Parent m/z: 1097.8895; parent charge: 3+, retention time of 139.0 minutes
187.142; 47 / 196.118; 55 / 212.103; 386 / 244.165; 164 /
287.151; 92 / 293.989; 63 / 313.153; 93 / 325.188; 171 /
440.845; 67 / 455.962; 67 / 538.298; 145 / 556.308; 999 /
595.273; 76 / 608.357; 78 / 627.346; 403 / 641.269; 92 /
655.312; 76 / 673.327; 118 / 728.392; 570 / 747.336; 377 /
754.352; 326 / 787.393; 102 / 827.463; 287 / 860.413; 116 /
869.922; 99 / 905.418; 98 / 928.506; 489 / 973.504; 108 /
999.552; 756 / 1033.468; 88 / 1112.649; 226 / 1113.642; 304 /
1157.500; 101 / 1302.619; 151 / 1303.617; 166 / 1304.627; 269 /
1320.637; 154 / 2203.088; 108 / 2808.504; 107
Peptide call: QWTQNLDFSSLPNLYSGDLIATVTAPGGTPK
Estimated confidence: fairly high
Modifications: none | Elemental formula: C148H227N37O48 | Theoretical neutral mass: 3290.6459 Da | Explained intensity: 70% | Bonds covered: 10 of 30 | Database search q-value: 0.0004 | From protein: Putative RTX family exoprotein (Bd1623, Q6MMK5) | Protein positions: 189-219 | Taxon: Bdellovibrio bacteriovorus
Marked peaks:
212.10	int PN
244.17	y2
287.15	a2
313.15	int PGGT
325.19	int LPN
538.30	y6-H2O
556.31	y6
627.35	y7
641.27	b5-NH3
728.39	y8
754.35	b6-NH3
827.46	y9
928.51	y10
999.55	y11
1033.47	b8
1112.65	y12
1302.62	b11-H2O
1303.62	b11-H2O 13C
1320.64	b11

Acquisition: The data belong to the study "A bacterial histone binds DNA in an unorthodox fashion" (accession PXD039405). The sample: organism: Bdellovibrio bacteriovorus; material: cells; extract: whole cell extract; method: Q Exactive, HCD, 120 min gradient. Proteins were subjected to digestion with trypsin. Fragmentation used: HCD.